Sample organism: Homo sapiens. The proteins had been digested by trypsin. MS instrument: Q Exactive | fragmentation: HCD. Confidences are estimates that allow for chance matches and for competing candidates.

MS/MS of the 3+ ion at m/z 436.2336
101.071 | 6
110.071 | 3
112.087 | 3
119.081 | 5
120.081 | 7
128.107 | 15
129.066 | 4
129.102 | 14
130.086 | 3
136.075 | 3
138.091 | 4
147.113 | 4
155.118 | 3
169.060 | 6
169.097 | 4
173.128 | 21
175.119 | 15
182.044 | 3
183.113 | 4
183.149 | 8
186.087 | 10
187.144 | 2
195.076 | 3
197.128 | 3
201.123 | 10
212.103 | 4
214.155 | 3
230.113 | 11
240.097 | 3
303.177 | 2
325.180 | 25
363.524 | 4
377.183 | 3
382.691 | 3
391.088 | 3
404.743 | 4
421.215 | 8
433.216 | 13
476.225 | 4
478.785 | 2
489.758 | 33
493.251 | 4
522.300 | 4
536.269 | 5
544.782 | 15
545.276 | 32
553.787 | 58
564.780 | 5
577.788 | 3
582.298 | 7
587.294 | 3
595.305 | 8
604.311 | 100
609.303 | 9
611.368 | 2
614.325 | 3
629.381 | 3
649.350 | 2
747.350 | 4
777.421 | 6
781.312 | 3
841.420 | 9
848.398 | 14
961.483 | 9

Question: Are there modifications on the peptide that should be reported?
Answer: Yes. The peptide carries the following: oxidation to kynurenine on W8.

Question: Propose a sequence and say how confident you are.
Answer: VTQLTDRW[Trp->Kynurenin]QR, 0.90

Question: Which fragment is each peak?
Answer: 101.071 (immonium Q); 112.087 (immonium R-NH3); 173.128 (a2); 175.119 (y1); 183.113 (b2-H2O); 201.123 (b2); 212.103 (TQ-H2O internal); 230.113 (TQ internal); 303.177 (y2); 325.180 (y4^2); 382.691 (y5^2); 433.216 (y6^2); 476.225 (y3-NH3); 489.758 (y7^2); 493.251 (y3); 544.782 (y8-H2O^2); 545.276 (y8-NH3^2); 553.787 (y8^2); 595.305 (y9-H2O^2); 604.311 (y9^2); 649.350 (y4); 747.350 (y5-NH3); 848.398 (y6-NH3); 961.483 (y7-NH3)

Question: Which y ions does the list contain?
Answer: y1, y2, y3, y4, y5, y6, y7, y8 and y9.

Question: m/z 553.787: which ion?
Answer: m/z 553.787 is labelled y8^2, which refers to the last 8 residues (QLTDRWQR), charge 2+.